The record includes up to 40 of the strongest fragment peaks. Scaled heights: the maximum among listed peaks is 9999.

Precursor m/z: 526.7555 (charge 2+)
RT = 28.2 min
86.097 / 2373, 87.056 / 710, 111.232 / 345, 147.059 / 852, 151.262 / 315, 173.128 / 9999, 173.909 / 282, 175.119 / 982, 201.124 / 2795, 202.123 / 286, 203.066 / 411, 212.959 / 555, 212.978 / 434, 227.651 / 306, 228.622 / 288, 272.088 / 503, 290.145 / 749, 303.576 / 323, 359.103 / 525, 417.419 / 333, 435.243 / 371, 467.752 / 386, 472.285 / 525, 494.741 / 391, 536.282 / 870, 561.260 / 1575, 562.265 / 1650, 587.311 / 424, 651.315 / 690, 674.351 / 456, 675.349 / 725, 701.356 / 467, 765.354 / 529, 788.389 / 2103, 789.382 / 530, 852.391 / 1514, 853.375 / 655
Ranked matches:
1. SLSNDTLM[Oxidation]R (prob. 99%)
Modifications: oxidation on M8
Error: -0.3 ppm
Cleavages seen: 6 of 8
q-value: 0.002
Neutral mass: 1051.496 Da
Fragment assignments: imm(L/I) = 86.10, imm(N) = 87.06, a2 = 173.13, y1 = 175.12, b2 = 201.12, y3 = 435.24, y4-CH4SO = 472.29, y4 = 536.28, y5 = 651.32, y6-CH4SO = 701.36, y6 = 765.35, y7-CH4SO = 788.39, y7 = 852.39

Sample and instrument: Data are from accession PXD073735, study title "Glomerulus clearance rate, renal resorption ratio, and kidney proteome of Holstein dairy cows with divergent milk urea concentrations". Sample species: Bos taurus. Protein cleavage by trypsin. For these measurements the instrument was Q Exactive HF.